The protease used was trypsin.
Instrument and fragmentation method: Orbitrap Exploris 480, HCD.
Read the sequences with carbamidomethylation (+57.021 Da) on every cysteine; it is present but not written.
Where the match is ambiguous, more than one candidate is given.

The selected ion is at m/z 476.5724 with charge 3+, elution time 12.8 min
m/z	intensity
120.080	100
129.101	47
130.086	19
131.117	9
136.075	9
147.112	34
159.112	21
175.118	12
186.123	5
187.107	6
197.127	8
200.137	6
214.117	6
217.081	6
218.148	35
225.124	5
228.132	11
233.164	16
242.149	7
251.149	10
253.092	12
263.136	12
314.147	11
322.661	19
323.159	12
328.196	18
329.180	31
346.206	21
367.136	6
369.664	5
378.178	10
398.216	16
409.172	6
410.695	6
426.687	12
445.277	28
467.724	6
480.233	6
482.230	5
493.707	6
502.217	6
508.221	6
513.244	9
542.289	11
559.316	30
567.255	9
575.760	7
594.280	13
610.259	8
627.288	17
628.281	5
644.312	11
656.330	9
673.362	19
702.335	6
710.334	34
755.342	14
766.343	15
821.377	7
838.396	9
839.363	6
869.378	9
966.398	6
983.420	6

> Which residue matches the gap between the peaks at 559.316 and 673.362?
For a gap of 114.046, the match is asparagine (N), with residue mass 114.043.

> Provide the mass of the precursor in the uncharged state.
Take the m/z, subtract 1.00728, multiply what remains by 3, and you get 1426.695 Da.

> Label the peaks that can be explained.
Imm-F = 120.080, y1-H2O = 129.101, y1-NH3 = 130.086, y1 = 147.112, internal NV-CO = 186.123, y2-H2O = 200.137, internal NV = 214.117, y2 = 218.148, internal VQ = 228.132, a2 = 233.164, internal LH = 251.149, internal HD = 253.092, b5 2+ = 314.147, y3-H2O = 328.196, y3-NH3 = 329.180, y3 = 346.206, internal HDN = 367.136, b6-NH3 2+ = 369.664, b6 2+ = 378.178, b3 = 398.216, b7-NH3 2+ = 426.687, y4 = 445.277, b4 = 513.244, y5-NH3 = 542.289, y5 = 559.316, y10-NH3 2+ = 575.760, b5-NH3 = 610.259, b5 = 627.288, y6-NH3 = 656.330, y6 = 673.362, b6 = 755.342, b7 = 869.378, b8-NH3 = 966.398, b8 = 983.420

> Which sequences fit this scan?
FLHDNQNNVQAK
Chance of being right: 0.99
Also possible: none close

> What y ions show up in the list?
y1, y2, y3, y4, y5 and y6.

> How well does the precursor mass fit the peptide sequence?
Theory gives m/z 476.5724; the error is then 0.0 ppm.